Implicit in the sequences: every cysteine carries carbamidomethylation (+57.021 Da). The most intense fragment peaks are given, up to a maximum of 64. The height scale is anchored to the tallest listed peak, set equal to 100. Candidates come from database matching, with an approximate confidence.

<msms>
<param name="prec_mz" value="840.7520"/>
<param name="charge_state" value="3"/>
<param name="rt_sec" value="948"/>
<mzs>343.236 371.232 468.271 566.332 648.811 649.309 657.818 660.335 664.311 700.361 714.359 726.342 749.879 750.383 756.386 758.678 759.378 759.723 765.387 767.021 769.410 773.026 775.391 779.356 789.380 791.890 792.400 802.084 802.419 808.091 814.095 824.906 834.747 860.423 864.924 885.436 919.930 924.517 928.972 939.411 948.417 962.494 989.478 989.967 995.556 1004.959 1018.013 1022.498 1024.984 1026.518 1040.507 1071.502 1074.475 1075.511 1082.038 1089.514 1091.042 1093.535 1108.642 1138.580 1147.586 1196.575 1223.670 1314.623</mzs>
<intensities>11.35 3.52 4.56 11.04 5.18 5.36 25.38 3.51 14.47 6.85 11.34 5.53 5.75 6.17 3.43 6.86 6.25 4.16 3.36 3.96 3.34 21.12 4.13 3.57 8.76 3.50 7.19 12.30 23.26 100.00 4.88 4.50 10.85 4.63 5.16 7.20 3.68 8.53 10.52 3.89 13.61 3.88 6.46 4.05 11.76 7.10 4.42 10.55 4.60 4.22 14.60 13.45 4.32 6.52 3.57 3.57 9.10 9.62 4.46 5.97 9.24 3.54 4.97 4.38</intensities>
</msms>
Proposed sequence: KLEQEQEGEKDIATEKPGS[+79.9663]PVK (99%)
Formula: C104H175N28O42P
Monoisotopic mass: 2519.2156 Da
Precursor error: +7.4 ppm
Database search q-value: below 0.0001
Protein match: Beta-adducin (Add2, Q9QYB8)
Location: 576-597
Precursor neutral mass: 2519.234 Da
Identified fragments:
mz,ion
343.24,y3
664.31,y6
792.40,y7
1022.50,y9
1093.54,y10
1075.51,y19 2+
1196.58,y21 2+
371.23,b3
756.39,b6
885.44,b7
1071.50,b9
1314.62,b11
657.82,b11 2+
714.36,b12 2+
749.88,b13 2+
864.92,b15 2+
928.97,b16 2+
1089.51,b19 2+
566.33,y6-H3PO4
924.52,y9-H3PO4
995.56,y10-H3PO4
1108.64,y11-H3PO4
1223.67,y12-H3PO4
962.49,y18-H3PO4 2+
1026.52,y19-H3PO4 2+
1091.04,y20-H3PO4 2+
1147.59,y21-H3PO4 2+
648.81,b11-H2O 2+
649.31,b11-NH3 2+
791.89,b14-NH3 2+
1138.58,b21-H3PO4 2+
808.09,precursor-H3PO4 3+
834.75,precursor-H2O 3+
750.38,b13 2+ iso1

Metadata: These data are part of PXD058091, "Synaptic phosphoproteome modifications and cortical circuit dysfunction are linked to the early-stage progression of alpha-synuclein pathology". Organism of origin: Mus musculus. Recorded for this sample: strain: C57; material: sensorimotor cortex homogenate; treatment: alpha-synuclein preformed fibrils; time: 3 months post-injection; extract: phosphopeptide enrichment (PolyMAC). Peptides were generated by digestion with trypsin. Measured on Orbitrap Fusion Lumos (HCD).